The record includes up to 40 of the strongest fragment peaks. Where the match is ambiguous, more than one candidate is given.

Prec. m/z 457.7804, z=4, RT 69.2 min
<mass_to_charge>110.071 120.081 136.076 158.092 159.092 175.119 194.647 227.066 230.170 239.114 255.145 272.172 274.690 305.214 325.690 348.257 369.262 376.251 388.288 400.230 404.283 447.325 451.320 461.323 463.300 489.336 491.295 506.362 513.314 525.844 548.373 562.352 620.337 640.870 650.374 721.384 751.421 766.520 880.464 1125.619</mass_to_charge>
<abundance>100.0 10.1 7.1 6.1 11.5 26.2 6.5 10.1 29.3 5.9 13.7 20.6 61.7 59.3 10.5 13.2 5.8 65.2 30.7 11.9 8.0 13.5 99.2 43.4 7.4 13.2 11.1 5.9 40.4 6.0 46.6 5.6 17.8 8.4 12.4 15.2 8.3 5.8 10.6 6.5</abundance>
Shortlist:
  (tmtpro)-ALK(tmtpro)EDDPK(tmtpro) [high]
Modified residues: a TMTpro tag on the N-terminus, a TMTpro tag on K3 and a TMTpro tag on K8; Formula: C63[13C]21H141N13[15N]6O24; Theoretical neutral mass: 1827.0923 Da; Precursor mass error: +0.1 ppm; Matched intensity: 47%; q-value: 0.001; Protein match: COP9 signalosome complex subunit 2 (COPS2, P61201); Protein positions: 41-48; Order not shown by the fragments: none
Peaks accounted for: 451.320 = y1, 548.373 = y2, 274.690 = y2++, 376.251 = b1, 489.336 = b2, 461.323 = b3++, 525.844 = b4++, 640.870 = b6++, 348.257 = a1, 562.352 = int(K(tmtpro)E), 305.214 = tag ion

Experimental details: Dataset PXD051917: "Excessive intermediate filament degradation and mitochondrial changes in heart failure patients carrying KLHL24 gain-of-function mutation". Taxonomy: Homo sapiens. Protein cleavage by trypsin. Mass spectrometer Orbitrap Exploris 480, fragmentation HCD.